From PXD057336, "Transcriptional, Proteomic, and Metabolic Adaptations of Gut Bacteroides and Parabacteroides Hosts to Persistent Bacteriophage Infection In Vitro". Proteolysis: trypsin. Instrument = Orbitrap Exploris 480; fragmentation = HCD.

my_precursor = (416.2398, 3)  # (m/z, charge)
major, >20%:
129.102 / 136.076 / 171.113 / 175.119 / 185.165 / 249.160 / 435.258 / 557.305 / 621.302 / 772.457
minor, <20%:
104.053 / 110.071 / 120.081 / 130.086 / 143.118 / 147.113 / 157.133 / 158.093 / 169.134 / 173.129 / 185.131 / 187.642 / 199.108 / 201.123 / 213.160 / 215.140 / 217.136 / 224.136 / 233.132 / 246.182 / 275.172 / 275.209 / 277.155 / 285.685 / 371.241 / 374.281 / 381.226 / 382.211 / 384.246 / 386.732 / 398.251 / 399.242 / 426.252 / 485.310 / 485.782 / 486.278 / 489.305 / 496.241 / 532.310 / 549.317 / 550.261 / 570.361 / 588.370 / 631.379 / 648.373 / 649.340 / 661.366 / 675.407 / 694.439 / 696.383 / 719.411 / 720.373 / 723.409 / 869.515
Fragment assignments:
| m/z | ion |
|---|---|
| 129.102 | y1-H2O |
| 130.086 | y1-NH3 |
| 136.076 | imm(Y) |
| 147.113 | y1 |
| 187.642 | y3++ |
| 249.160 | a2 |
| 275.209 | y2 |
| 277.155 | b2 |
| 285.685 | y5-H2O++ |
| 374.281 | y3 |
| 386.732 | y7++ |
| 426.252 | y8-H2O++ |
| 435.258 | y8++ |
| 485.782 | y9++ |
| 489.305 | y4 |
| 496.241 | internal-PPSVD |
| 570.361 | y5-H2O |
| 588.370 | y5 |
| 675.407 | y6 |
| 772.457 | y7 |
| 869.515 | y8 |
Leading candidate: YLTPPSVDVKK, confident
Chemical formula: C58H95N13O17; Bonds covered: 9 of 10; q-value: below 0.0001; Neutral mass: 1245.698 Da; Residues whose order the peaks leave open: Y1-L2